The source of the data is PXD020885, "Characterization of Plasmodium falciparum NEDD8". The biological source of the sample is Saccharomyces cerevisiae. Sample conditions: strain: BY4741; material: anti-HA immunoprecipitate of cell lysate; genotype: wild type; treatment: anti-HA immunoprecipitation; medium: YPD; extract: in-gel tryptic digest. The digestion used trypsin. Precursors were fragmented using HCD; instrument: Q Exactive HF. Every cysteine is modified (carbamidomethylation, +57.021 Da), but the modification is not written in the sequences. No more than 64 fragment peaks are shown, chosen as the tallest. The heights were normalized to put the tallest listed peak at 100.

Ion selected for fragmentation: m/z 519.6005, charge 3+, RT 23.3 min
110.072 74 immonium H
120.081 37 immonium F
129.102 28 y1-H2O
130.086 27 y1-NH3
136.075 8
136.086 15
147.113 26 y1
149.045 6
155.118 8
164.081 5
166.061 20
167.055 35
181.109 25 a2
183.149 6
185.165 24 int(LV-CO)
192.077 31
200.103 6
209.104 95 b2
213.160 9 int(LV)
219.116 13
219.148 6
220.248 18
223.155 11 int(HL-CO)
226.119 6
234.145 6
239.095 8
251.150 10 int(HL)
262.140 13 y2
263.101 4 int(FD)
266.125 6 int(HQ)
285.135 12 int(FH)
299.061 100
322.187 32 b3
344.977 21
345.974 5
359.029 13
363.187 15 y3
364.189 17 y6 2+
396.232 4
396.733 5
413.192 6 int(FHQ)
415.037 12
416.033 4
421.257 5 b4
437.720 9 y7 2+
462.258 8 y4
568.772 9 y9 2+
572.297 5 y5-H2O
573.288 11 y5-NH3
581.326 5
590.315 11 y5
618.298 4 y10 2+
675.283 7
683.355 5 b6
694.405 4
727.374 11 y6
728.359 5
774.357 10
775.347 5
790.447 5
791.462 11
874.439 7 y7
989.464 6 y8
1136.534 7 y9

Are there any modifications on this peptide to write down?
The answer is no.

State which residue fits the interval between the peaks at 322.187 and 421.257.
The step is 99.070; valine (V) has residue mass 99.068 and matches it.

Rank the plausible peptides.
AHLVFDFHQVTDK (0.99)

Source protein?
Adenylosuccinate synthetase (ADE12, P80210), residues 103 to 115.

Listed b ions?
b2, b3, b4 and b6.

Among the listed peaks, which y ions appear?
y1, y2, y3, y4, y5, y6, y7, y8, y9 and y10.

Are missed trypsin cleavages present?
No, none.